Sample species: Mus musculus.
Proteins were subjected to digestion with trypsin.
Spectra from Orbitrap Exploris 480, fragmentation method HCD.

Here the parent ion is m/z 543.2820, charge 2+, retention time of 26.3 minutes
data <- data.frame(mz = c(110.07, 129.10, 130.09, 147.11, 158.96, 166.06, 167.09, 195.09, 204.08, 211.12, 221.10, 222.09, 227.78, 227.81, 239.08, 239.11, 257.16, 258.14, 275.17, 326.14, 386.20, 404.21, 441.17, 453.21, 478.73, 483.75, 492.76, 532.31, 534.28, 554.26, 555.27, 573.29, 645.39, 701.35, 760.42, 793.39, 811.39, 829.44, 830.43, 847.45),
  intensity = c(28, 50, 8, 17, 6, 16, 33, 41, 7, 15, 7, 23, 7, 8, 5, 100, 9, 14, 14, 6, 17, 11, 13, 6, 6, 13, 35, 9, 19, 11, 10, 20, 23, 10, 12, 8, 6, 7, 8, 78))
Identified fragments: {"y1 +K": 147.11, "y2 +Q": 275.17, "y3 +E": 404.21, "y4 +K": 532.31, "y5 +L": 645.39, "y6 +D": 760.42, "y7 +S": 847.45, "y8²⁺ +H": 492.76, "b2 +TH": 239.11, "b3 +S": 326.14, "b4 +D": 441.17, "b5 +L": 554.26, "b7 +KE": 811.39, "y1-H2O": 129.10, "y1-NH3": 130.09, "y2-H2O": 257.16, "y2-NH3": 258.14, "y3-H2O": 386.20, "y7-H2O": 829.44, "y7-NH3": 830.43, "y8-H2O²⁺": 483.75, "b2-H2O": 221.10, "b7-H2O": 793.39, "a2": 211.12, "parent-H2O²⁺": 534.28, "HSDL internal": 453.21, "H immonium": 110.07}
First choice: THSDLKEQK (confidence 99%)
Modified residues: none
Elemental formula: C45H76N14O17
Calculated monoisotopic mass: 1084.5513 Da
Error: -1.7 ppm
Matched intensity: 74%
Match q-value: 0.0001
Source protein: pre-rRNA 2'-O-ribose RNA methyltransferase FTSJ3 (Ftsj3, Q9DBE9)
Species: Mus musculus